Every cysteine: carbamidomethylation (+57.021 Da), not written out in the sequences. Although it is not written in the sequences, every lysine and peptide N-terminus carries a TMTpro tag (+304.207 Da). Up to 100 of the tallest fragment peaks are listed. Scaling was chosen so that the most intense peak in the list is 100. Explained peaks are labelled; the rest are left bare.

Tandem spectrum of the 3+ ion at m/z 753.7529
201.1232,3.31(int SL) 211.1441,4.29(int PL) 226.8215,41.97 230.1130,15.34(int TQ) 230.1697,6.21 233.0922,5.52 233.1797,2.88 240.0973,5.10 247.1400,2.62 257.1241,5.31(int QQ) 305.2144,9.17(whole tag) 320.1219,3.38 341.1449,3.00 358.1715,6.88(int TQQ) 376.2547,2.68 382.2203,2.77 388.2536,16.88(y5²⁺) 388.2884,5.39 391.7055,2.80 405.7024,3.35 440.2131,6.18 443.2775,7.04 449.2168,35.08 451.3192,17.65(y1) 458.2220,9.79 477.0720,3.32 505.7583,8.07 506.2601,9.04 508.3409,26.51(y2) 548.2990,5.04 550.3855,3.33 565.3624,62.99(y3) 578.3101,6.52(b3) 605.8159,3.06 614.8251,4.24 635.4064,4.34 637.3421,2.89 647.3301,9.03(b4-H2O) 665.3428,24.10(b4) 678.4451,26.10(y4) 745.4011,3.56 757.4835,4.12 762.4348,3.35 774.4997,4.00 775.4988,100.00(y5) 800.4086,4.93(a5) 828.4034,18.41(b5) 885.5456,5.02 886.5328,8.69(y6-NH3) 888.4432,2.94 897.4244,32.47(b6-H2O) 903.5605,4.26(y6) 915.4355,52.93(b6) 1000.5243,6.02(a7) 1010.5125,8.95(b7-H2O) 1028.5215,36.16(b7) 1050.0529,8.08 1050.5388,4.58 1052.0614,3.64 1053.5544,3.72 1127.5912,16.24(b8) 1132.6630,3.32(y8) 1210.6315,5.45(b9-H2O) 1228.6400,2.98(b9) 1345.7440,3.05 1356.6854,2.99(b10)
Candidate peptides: {"S(+27.99)TGSYSLVTQQPLGGK": "tentative, 50%", "ST(+27.99)GSYSLVTQQPLGGK": "speculative, 35%"}
Localization is not certain.

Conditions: The digestion used trypsin. The instrument used was Orbitrap Fusion Lumos.